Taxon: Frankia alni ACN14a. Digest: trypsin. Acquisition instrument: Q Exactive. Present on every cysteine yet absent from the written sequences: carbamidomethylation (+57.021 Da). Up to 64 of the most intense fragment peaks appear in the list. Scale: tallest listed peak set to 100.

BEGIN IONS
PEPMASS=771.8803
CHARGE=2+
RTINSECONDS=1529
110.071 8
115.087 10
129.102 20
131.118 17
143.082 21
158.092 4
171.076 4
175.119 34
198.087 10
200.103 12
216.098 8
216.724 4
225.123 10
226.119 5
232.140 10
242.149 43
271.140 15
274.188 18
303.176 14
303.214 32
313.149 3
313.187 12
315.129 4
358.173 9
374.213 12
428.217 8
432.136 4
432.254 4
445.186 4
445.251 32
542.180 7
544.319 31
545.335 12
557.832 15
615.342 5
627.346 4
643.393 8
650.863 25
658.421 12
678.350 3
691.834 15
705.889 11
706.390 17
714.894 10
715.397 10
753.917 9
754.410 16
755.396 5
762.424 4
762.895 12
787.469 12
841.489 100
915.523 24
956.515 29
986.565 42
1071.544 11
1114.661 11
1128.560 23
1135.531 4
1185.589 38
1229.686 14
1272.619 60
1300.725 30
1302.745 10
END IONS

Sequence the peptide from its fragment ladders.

The precursor at m/z 771.8803, charge 2+, has a neutral mass of 1541.746 Da.

We read the y series from the C-terminus, starting from water plus a proton (19.018):
y1 175.119: +156.101 = R
y2 232.140: +57.021 = G
y3 303.176: +71.036 = A
y4 374.213: +71.037 = A
y5 445.251: +71.038 = A
y6 544.319: +99.068 = V
y7 643.393: +99.074 = V
y9 841.489: +198.096 = a gap that may be P + T (this step gives no order)
y10 956.515: +115.026 = D
y11 1071.544: +115.029 = D
y12 1128.560: +57.016 = G
y13 1185.589: +57.029 = G
y14 1272.619: +87.030 = S
What remains between the final y ion and the whole peptide (MH+)? 270.13 = a gap that may be N + R (this step gives no order)

The b-ion series, read from the N-terminus, with a start of 1.007 (one proton):
b2 143.082: +142.075 = a mass that would fit A + A
b3 271.140: +128.058 = Q
b4 358.173: +87.033 = S

Combined: (142.075 Da)QSGGDD(198.096 Da)VVAAAGR. These steps give only the mass of each gap.

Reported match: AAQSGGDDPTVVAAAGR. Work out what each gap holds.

142.075 = AA (calculated 142.074)
198.096 = PT (calculated 198.100)
Its calculated mass is 1541.743 Da, and the precursor gives 1541.746.

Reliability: secure, 99%
Annotated peaks: [(115.087, "a2"), (143.082, "b2"), (158.092, "y1-17"), (175.119, "y1"), (198.087, "int(QS-18)"), (200.103, "int(AQ)"), (216.098, "int(QS)"), (232.140, "y2"), (271.140, "b3"), (303.176, "y3"), (358.173, "b4"), (374.213, "y4"), (445.251, "y5"), (544.319, "y6"), (643.393, "y7"), (691.834, "y15-18^2"), (841.489, "y9"), (956.515, "y10"), (1071.544, "y11"), (1128.560, "y12"), (1185.589, "y13"), (1272.619, "y14")]
Likely interfering peptide: IQADKAQEILEKR (2+, m/z 771.44): b2 242.149, y2 303.214, b3 313.187, b4 428.217, y3 432.254, b6 627.346, y5 658.421, y6 787.469, y7 915.523, y8 986.565, y9 1114.661, y10 1229.686, y11 1300.725